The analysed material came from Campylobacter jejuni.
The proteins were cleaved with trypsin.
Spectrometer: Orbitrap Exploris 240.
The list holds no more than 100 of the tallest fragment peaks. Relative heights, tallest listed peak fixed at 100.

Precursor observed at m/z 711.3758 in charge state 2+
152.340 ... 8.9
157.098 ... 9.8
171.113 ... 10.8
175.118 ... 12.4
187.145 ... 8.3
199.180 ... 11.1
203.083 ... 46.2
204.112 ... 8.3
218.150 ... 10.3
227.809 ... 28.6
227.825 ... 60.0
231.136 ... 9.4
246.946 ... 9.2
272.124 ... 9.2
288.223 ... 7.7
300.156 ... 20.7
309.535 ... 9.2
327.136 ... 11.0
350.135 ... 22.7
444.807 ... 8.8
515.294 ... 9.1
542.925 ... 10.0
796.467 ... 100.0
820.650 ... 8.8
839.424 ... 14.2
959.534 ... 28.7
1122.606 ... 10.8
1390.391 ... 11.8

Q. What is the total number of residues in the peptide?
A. 13 residues in total.

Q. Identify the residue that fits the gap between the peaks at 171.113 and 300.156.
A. Observed difference: 129.043. Matching residue: glutamate (E). Residue mass: 129.043.

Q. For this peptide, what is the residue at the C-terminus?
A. That is arginine (R).

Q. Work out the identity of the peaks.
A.
b2: 171.113
y1: 175.118
b3: 300.156
GEY internal: 350.135
y5: 515.294
y8: 796.467
y9: 959.534
y10: 1122.606

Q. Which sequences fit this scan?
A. IGEYYPALGPSVR
Match confidence: 99%
Also possible: n/a

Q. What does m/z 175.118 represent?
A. Identity of m/z 175.118: y1 - the last residue (R), charge 1+.

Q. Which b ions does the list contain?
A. b2 and b3.

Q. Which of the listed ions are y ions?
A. y1, y5, y8, y9 and y10.

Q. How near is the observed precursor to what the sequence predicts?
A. Calculation gives m/z 711.3748, hence an error of +1.4 ppm.